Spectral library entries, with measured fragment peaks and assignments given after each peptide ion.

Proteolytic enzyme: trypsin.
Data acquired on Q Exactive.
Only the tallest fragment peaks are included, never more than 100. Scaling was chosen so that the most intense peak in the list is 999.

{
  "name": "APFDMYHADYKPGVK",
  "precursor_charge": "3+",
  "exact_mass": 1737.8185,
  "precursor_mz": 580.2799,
  "peak_list": [[110.071, 999, "immonium H"], [400.255, 992, "y4"], [1014.536, 663, "y9"], [129.102, 597, "y1-H2O"], [877.476, 451, "y8"], [120.081, 434, "immonium F"], [141.102, 414, "a2"], [1570.723, 373, "y13"], [217.133, 333, "int PF-CO"], [703.371, 331], [147.112, 285, "y1"], [832.415, 280], [136.075, 275, "immonium Y"], [360.155, 273, "int PFD"], [155.081, 270, "int PG"], [806.440, 248, "y7"], [574.329, 239], [1423.653, 211, "y12"], [216.097, 200], [263.102, 194, "int FD"], [130.086, 188, "y1-NH3"], [169.097, 187, "b2"], [207.098, 155], [254.150, 152, "int PGV"], [691.409, 143, "y6"], [203.102, 136], [301.129, 135, "int YH"], [175.119, 133], [1177.586, 121, "y10"], [503.292, 119], [246.180, 113, "y2"], [171.076, 106], [217.080, 106], [775.450, 105], [209.103, 104, "int HA"], [312.154, 102], [528.349, 100, "y5"], [231.097, 93], [324.128, 93, "int HAD"], [382.243, 93, "y4-H2O"], [245.127, 92, "int PF"], [188.103, 87], [945.533, 87], [615.281, 84], [189.086, 84], [199.070, 82], [243.133, 76], [394.141, 73, "int FDM"], [226.155, 72, "int KP"], [487.190, 69, "int YHAD"], [144.065, 66], [272.159, 66], [303.201, 61, "y3"], [676.381, 60], [880.323, 58], [215.138, 58], [235.107, 57, "int FD-CO"], [712.832, 56], [143.081, 49], [654.821, 48, "y11++"], [667.270, 45], [396.162, 45], [372.165, 43, "int YHA"], [618.232, 42], [786.367, 41], [337.223, 41], [157.133, 40], [626.256, 38], [814.400, 38], [491.196, 36, "int PFDM"], [556.935, 36], [763.324, 35], [219.079, 35, "int DM-CO"], [694.266, 34], [158.092, 34], [185.164, 32], [306.117, 32], [685.361, 32], [126.055, 32], [247.074, 32, "int DM"], [547.198, 32, "int DMYH"], [868.442, 31], [273.117, 31], [292.163, 31, "int YK"], [442.498, 30], [255.107, 30], [666.270, 30], [181.108, 30, "int HA-CO"], [284.160, 29], [489.195, 28], [650.250, 28], [533.272, 27], [201.123, 27], [127.086, 26, "int PG-CO"], [183.150, 26], [101.070, 26], [187.070, 26, "int AD"], [948.433, 25], [732.380, 24], [733.255, 24]]
}
Estimated probability: 0.95

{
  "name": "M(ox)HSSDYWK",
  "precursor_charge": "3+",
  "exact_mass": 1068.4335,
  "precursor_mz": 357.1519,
  "peak_list": [[136.076, 999, "immonium Y"], [86.097, 821], [84.081, 544, "immonium K-NH3"], [333.192, 473, "y2"], [147.113, 399, "y1"], [159.092, 382, "immonium W"], [130.086, 310, "y1-NH3"], [448.234, 307], [129.102, 268, "y1-H2O"], [221.104, 241, "b2-CH4SO"], [285.102, 231, "b2"], [175.119, 213], [288.171, 208], [120.081, 204], [488.235, 190], [110.072, 189, "immonium H"], [496.256, 185, "y3"], [316.166, 178, "y2-NH3"], [75.027, 164], [88.040, 158, "immonium D"], [74.060, 153, "y1++"], [191.082, 148], [199.181, 148], [407.252, 146], [574.192, 135, "b5"], [493.168, 133], [575.378, 128], [485.284, 123], [322.155, 123], [170.060, 120], [386.215, 119], [510.195, 115, "b5-CH4SO"], [350.150, 110], [200.140, 105], [287.007, 99], [796.305, 93], [183.150, 89], [490.289, 88], [84.045, 87], [308.136, 82, "b3-CH4SO"], [244.166, 81], [1068.457, 79], [367.173, 76], [276.156, 74], [259.123, 73], [465.135, 72], [258.145, 72], [91.058, 70], [611.285, 67, "y4"], [190.132, 65], [565.249, 64], [530.305, 64], [432.258, 61], [377.157, 61], [157.134, 60], [298.155, 59], [441.156, 57, "b4-H2O"], [372.135, 56, "b3"], [102.055, 54], [601.338, 53], [561.319, 52], [158.587, 52, "y2-NH3++"], [290.125, 52], [322.115, 51], [270.160, 50], [685.312, 48], [235.083, 48], [187.145, 47], [185.092, 47], [377.197, 47], [556.185, 47, "b5-H2O"], [896.357, 47], [425.167, 47], [211.144, 47], [437.143, 46], [203.118, 45], [433.204, 44], [395.170, 43, "b4-CH4SO"], [327.651, 42], [226.120, 42], [231.651, 42], [342.155, 42], [492.186, 41], [251.104, 41], [165.078, 40], [104.054, 40, "immonium M"], [268.075, 40], [342.130, 40], [119.049, 38], [187.087, 38], [132.081, 37], [270.193, 37], [382.161, 37], [593.273, 37, "y4-H2O"], [158.093, 37], [359.029, 36], [600.204, 35], [304.164, 34], [248.632, 34, "y3++"], [107.050, 33]]
}
Estimated probability: 0.99